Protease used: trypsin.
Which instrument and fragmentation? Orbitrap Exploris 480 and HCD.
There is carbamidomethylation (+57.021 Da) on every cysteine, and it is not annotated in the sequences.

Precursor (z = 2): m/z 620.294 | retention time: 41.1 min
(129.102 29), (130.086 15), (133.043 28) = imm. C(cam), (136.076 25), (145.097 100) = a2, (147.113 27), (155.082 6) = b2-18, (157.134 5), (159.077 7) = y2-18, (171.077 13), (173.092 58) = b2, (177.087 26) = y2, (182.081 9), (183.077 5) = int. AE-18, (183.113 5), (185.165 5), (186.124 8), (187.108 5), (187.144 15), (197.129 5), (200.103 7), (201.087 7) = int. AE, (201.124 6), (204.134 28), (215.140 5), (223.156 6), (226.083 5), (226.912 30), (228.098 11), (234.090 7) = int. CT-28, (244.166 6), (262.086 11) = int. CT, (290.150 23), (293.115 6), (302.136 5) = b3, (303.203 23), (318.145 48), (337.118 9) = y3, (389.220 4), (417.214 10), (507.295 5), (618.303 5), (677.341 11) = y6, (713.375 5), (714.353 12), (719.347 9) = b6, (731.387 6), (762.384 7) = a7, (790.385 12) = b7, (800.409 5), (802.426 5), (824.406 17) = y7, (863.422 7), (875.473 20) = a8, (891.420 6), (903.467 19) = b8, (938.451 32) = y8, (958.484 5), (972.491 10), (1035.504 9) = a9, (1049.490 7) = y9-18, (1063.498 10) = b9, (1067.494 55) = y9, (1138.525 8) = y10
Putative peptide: TAENFRALCTG, probability 0.99
Modifications: only the fixed ones | Chemical formula: C51H82N16O18S | Monoisotopic mass: 1238.5714 Da | Bonds covered: 9 of 10 | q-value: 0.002 | Measured neutral mass: 1238.573 Da | Order not fixed by the main ion series: T10-G11